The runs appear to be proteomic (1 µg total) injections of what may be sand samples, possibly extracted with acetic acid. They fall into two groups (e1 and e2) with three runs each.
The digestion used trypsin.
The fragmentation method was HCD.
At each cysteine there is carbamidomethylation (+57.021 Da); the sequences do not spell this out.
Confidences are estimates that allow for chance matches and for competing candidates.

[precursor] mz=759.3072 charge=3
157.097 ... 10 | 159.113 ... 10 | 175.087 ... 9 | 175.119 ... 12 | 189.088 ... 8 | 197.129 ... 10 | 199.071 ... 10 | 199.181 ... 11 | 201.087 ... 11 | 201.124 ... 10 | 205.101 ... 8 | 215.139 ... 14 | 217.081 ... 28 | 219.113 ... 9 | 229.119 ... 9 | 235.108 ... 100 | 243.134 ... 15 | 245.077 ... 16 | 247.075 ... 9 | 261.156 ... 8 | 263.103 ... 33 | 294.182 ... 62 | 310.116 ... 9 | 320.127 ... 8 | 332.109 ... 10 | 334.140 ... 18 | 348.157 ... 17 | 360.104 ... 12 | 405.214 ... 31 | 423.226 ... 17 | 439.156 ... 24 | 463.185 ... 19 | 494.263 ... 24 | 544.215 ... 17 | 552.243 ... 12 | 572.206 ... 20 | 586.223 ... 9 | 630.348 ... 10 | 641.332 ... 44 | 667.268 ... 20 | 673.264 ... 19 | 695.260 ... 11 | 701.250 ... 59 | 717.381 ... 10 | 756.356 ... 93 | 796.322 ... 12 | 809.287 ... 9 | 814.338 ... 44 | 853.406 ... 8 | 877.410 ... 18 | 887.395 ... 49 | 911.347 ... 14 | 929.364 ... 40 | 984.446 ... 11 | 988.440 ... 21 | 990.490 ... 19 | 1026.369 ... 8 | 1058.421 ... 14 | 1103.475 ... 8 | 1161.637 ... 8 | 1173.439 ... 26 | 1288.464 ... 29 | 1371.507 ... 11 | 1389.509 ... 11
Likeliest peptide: DFGDHEIDEDDTMDFAEFK
Confidence: very strong
Modifications: none
Theoretical neutral mass: 2274.8899 Da
Bonds covered: 15 of 18
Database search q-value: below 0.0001
Precursor neutral mass: 2274.900 Da
Residues whose order the peaks leave open: D1-F2, D4-H5, F18-K19
Peak identities: 189.088 is int. DT-CO, 199.071 is int. DT-H2O, 201.087 is int. AE, 201.124 is int. ID-CO, 215.139 is int. EI-CO, 217.081 is int. DT, 219.113 is int. FA, 229.119 is int. ID, 235.108 is a2, 243.134 is int. EI, 245.077 is int. DE, 247.075 is int. MD, 263.103 is b2, 294.182 is y2, 310.116 is int. GDH, 320.127 is b3, 332.109 is int. DDT, 334.140 is int. DFA, 348.157 is int. FAE, 360.104 is int. DED, 405.214 is y3-H2O, 423.226 is y3, 439.156 is int. GDHE, 463.185 is int. DFAE, 494.263 is y4, 544.215 is a5, 552.243 is y9 2+, 572.206 is b5, 641.332 is y5, 673.264 is a6, 695.260 is b12 2+, 701.250 is b6, 756.356 is y6, 796.322 is b7-H2O, 809.287 is b14-H2O 2+, 814.338 is b7, 887.395 is y7, 911.347 is b8-H2O, 929.364 is b8, 988.440 is y8, 1058.421 is b9, 1103.475 is y9, 1173.439 is b10, 1288.464 is b11, 1371.507 is b12-H2O, 1389.509 is b12